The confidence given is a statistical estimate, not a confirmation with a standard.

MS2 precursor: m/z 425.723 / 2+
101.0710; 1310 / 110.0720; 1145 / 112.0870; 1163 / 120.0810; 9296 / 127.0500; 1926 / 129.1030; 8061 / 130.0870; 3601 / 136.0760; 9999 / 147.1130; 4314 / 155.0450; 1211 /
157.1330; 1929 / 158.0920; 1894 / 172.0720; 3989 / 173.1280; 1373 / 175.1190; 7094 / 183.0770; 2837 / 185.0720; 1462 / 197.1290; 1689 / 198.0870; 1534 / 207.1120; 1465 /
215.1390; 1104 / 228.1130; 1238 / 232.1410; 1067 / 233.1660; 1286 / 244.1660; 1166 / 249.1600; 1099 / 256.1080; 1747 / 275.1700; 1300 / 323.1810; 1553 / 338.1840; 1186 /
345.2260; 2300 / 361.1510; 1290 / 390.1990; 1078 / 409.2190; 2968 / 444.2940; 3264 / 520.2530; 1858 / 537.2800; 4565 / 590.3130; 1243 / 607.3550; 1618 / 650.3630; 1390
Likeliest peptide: [+42.0106]-SALQAYR
Reliability: confident
Molecular formula: C37H59N11O12 | Theoretical neutral mass: 849.4345 Da | Share of listed intensity explained: 36% | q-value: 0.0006 | From protein: Mitochondrial zinc maintenance protein 1, mitochondrial (mzm1, Q9P3Q9) | Residues: 2-8 | Protein's organism: Neurospora crassa
Peak assignments: Y immonium (136.0760), y_1 (175.1190), y_4 (537.2800), y_3 (409.2190), b_2-H2O (183.0770), y_1-NH3 (158.0920), y_4-NH3 (520.2530), y_5 (650.3630), Q immonium (101.0710), y_2 (338.1840), R-NH3 immonium (112.0870)

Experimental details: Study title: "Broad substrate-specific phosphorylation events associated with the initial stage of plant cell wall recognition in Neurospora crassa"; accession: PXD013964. Organism of origin: Neurospora crassa. The peptides result from digestion with trypsin. These spectra were measured on Q Exactive.